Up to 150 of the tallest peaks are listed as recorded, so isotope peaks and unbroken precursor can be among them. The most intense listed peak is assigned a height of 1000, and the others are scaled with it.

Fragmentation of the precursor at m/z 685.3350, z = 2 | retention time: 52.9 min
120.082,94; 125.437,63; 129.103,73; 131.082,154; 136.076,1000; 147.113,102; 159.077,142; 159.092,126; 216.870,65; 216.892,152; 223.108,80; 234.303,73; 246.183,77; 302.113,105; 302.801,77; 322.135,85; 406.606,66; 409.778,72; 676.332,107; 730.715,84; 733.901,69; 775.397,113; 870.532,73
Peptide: SAYSSVVEDWVK (confident, 99%)
Modifications: none
Elemental formula: C62H92N14O21
Monoisotopic mass: 1368.6561 Da
Mass error: -0.5 ppm
Matched intensity: 68%
Bond coverage: 6 of 11
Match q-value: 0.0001
Observed mass: 1368.655 Da
Labelled peaks: {"129.10": "y1-H2O", "131.08": "a2", "136.08": "imm(Y)", "147.11": "y1", "159.08": "b2", "159.09": "imm(W)", "246.18": "y2", "302.11": "int(DW)", "322.14": "b3", "676.33": "y5", "775.40": "y6"}

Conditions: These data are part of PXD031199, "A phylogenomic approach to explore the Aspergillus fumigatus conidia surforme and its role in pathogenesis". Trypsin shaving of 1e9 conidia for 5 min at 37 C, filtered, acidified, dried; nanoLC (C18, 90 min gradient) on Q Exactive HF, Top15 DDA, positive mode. Sample conditions: material: conidial surface peptides (trypsin shaving); medium: potato dextrose agar. Proteolysis was carried out with trypsin. These spectra were measured on Q Exactive HF.